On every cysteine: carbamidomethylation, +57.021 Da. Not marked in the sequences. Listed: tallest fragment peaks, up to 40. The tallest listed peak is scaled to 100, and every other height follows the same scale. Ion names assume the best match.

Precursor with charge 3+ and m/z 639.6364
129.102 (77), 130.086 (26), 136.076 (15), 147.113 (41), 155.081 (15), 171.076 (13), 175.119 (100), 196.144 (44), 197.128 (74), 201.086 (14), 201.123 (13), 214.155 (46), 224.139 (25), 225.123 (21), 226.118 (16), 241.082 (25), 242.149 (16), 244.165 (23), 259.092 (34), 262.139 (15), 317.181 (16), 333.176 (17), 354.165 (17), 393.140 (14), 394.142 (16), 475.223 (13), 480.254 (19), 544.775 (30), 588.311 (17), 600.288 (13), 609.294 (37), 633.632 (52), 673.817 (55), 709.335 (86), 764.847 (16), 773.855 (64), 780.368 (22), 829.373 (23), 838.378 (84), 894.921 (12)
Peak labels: 175.119 (y1), 201.086 (int EA), 214.155 (a2), 224.139 (b2-H2O), 225.123 (b2-NH3), 241.082 (int EE-H2O), 242.149 (b2), 259.092 (int EE), 354.165 (b3-NH3), 475.223 (y4), 480.254 (y8^2), 544.775 (y9^2), 588.311 (y5), 600.288 (y10-H2O^2), 609.294 (y10^2), 633.632 (precursor-H2O^3), 673.817 (y11^2), 709.335 (y12^2), 764.847 (y13-H2O^2), 773.855 (y13^2), 838.378 (y14^2), 894.921 (y15^2)
Peptide matches:
  QLEEAEEESQRINAN(deam)R (prob. 0.85)
  QLEEAEEESQRIN(deam)ANR (prob. 0.10)
Same sequence; the site is what is uncertain.
PTMs: deamidation on N15
Calculated monoisotopic mass: 1915.8872 Da
Mass error: +0.1 ppm
Matched intensity: 62%
Bonds covered: 11 of 15
Protein: Myosin-11 (MYH11, P35749)
Organism: Homo sapiens
Observed mass: 1915.887 Da

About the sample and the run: Derived from Homo sapiens. Conditions of this sample: clinical group: histologically normal; time: adult; material: gallbladder; extract: basic reversed-phase peptide fractionation; method: basic reversed-phase fractionation, LTQ Orbitrap Elite; fraction: 11. Protease: trypsin. Fragmentation | HCD.